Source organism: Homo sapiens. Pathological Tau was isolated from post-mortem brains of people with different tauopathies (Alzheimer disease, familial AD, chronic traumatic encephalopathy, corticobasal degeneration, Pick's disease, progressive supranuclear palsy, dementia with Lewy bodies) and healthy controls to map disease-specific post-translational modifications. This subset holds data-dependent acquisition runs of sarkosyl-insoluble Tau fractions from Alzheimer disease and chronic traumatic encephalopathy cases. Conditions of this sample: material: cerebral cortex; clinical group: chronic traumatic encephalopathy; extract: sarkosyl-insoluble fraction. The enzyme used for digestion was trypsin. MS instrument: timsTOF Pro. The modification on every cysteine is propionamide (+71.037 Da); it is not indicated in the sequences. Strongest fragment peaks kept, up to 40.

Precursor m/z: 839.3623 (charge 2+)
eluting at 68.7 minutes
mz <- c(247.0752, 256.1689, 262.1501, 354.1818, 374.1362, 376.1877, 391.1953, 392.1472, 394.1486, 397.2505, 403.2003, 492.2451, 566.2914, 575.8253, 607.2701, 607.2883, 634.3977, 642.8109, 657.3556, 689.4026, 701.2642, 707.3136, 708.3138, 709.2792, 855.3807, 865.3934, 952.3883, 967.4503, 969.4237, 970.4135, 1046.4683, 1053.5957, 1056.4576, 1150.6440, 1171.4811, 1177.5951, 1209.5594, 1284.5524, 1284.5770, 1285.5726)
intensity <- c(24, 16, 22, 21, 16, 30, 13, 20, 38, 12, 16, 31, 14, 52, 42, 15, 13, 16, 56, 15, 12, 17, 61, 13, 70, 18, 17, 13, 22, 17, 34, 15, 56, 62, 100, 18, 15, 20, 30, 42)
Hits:
1) DMFLDSNFTDTESR | 99%
Mods: none
Calculated monoisotopic mass: 1676.6988 Da
Mass error: +6.7 ppm
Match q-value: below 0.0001
Source protein: Mitogen-activated protein kinase kinase kinase 5 (MAP3K5, Q99683)
Position in protein: 399-412
Organism: Homo sapiens
Precursor neutral mass: 1676.710 Da
Ion assignments: y2 = 262.1501, y3 = 391.1953, y4 = 492.2451, y5 = 607.2701, y6 = 708.3138, y7 = 855.3807, y8 = 969.4237, y9 = 1056.4576, y10 = 1171.4811, y11 = 1284.5770, b2 = 247.0752, b3 = 394.1486, b6 = 709.2792, b8 = 970.4135, y12-18(2+) = 707.3136, b8-18 = 952.3883, internal FLD = 376.1877, y11 iso1 = 1285.5726